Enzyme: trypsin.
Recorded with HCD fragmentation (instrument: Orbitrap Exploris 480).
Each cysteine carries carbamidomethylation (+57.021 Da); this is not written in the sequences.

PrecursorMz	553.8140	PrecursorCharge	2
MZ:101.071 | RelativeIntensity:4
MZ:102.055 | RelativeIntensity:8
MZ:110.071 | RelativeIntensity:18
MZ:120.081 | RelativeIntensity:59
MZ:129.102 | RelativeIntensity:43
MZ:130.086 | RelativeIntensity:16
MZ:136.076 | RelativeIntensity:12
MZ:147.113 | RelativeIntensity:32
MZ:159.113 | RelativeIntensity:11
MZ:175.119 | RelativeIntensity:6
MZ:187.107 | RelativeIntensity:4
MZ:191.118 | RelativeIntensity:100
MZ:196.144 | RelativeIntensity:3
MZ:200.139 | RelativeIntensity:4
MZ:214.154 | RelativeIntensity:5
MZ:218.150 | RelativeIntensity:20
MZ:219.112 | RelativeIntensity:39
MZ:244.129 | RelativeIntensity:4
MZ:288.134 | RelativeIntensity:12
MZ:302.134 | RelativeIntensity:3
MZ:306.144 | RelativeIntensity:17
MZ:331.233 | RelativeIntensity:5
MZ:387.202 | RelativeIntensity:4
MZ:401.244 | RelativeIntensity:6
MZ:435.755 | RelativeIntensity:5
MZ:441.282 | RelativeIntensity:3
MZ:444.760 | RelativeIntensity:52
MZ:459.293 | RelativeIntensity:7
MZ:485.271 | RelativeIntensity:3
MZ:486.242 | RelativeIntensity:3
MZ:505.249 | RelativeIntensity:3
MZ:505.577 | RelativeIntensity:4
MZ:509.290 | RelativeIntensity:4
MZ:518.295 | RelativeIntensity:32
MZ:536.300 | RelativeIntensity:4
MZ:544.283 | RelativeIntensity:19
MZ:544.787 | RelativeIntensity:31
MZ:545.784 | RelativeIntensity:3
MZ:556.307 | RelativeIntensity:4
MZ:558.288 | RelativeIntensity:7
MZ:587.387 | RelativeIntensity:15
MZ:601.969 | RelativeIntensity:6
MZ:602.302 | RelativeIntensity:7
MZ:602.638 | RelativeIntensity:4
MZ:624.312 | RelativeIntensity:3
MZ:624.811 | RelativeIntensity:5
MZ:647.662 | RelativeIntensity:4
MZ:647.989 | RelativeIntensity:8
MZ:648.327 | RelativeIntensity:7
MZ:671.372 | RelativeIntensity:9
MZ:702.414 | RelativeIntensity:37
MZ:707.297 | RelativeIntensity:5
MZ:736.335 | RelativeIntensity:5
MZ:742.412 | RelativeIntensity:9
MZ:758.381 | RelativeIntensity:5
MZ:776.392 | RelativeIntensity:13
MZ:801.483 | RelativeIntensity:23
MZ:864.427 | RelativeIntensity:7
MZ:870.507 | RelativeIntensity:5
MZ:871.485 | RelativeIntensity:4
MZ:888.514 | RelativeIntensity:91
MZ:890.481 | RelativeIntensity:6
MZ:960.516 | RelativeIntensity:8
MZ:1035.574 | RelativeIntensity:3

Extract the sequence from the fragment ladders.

The precursor sits at m/z 553.8140 with charge 2+, so the neutral mass is 1105.613 Da.

From a start of water plus a proton (19.018), the y ions read from the C-terminal end:
y1 147.113: +128.095 = K
y2 218.150: +71.037 = A
y3 331.233: +113.083 = L/I
y4 459.293: +128.060 = Q
y5 587.387: +128.094 = K
y6 702.414: +115.027 = D
y7 801.483: +99.069 = V
y8 888.514: +87.031 = S
y9 1035.574: +147.060 = F
How far from the last y ion to MH+? 71.05 = A

Series: b; read from: N-terminus; start: a proton (1.007):
b2 219.112: +218.105 = a gap that may be A + F (this step gives no order)
b3 306.144: +87.032 = S
b(n) 776.392: +470.248 = an open gap
b(n) 960.516: +184.124 = a gap that may be A + L/I (this step gives no order)
Final b -> MH+ less water: 128.09 = K

It matches AFSVDKQIAK, which is 1105.613 Da by calculation. Caveat: nothing in these steps tells L from I.

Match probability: 99%
Peak annotations: Imm-Q 101.071, Imm-F 120.081, y1-H2O 129.102, y1-NH3 130.086, y1 147.113, internal SV-CO 159.113, internal SV 187.107, a2 191.118, y2-H2O 200.139, y2 218.150, b2 219.112, internal DK 244.129, b3-H2O 288.134, internal SVD 302.134, b3 306.144, y3 331.233, b4-H2O 387.202, y7++ 401.244, y8-H2O++ 435.755, y4-H2O 441.282, y8++ 444.760, y4 459.293, internal DKQI 485.271, y9-H2O++ 509.290, y9++ 518.295, y5 587.387, y6 702.414, b7-H2O 758.381, b7 776.392, y7 801.483, y8-H2O 870.507, y8-NH3 871.485, y8 888.514, b9 960.516, y9 1035.574